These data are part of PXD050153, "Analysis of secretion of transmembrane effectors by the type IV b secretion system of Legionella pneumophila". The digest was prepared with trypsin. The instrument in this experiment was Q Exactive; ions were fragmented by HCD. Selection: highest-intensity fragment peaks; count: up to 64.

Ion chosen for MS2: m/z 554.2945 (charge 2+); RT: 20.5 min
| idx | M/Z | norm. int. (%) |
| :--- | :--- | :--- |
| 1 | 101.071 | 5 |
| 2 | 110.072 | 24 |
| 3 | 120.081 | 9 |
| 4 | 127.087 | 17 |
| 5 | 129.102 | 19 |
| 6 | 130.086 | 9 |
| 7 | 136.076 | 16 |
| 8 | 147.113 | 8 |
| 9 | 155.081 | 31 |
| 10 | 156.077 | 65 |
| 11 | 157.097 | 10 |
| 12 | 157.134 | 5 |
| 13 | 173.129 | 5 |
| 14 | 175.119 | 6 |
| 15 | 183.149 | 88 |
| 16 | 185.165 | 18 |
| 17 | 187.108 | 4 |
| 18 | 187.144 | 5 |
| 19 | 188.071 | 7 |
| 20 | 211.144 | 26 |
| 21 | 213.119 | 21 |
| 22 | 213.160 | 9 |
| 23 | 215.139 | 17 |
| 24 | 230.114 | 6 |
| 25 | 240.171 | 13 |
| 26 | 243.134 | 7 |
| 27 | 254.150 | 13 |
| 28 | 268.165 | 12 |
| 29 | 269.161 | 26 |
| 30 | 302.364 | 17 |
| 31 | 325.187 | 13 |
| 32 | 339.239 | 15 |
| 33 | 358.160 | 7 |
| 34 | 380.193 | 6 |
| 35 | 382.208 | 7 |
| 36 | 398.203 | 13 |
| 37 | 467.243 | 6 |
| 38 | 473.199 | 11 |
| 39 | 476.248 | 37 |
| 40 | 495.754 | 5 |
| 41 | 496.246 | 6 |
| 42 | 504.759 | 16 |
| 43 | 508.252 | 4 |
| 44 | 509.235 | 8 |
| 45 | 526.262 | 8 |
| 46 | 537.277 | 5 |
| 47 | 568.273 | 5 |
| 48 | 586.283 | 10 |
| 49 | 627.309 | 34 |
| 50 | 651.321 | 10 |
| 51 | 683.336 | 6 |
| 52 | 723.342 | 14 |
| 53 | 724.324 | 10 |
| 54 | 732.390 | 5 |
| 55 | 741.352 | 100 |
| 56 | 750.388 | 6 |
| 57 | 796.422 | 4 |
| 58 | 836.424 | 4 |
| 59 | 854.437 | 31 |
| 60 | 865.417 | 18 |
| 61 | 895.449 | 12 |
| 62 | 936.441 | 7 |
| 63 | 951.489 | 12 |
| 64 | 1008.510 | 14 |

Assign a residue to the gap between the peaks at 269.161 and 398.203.
They sit 129.042 apart, and that matches glutamate (E) (residue mass 129.043).

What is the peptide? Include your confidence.
VGPINTQELH, 0.99

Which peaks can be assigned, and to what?
101.071 (immonium Q); 110.072 (immonium H); 127.087 (GP-CO internal); 129.102 (a2); 155.081 (GP internal); 156.077 (y1); 157.097 (b2); 183.149 (PI-CO internal); 211.144 (PI internal); 215.139 (EL-CO internal); 230.114 (TQ internal); 243.134 (EL internal); 254.150 (b3); 268.165 (GPI internal); 269.161 (y2); 325.187 (PIN internal); 380.193 (y3-H2O); 382.208 (GPIN internal); 398.203 (y3); 467.243 (y8-H2O²⁺); 473.199 (NTQE internal); 476.248 (y8²⁺); 495.754 (y9-H2O²⁺); 496.246 (y9-NH3²⁺); 504.759 (y9²⁺); 508.252 (y4-H2O); 509.235 (y4-NH3); 526.262 (y4); 627.309 (y5); 683.336 (PINTQE internal); 723.342 (y6-H2O); 724.324 (y6-NH3); 741.352 (y6); 836.424 (y7-H2O); 854.437 (y7); 951.489 (y8); 1008.510 (y9)

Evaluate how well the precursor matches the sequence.
The computed m/z is 554.2933; the error is therefore +2.2 ppm.

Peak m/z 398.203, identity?
The annotation at m/z 398.203 is y3, which stands for the last 3 residues (ELH), charge 1+.

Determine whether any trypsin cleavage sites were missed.
None present.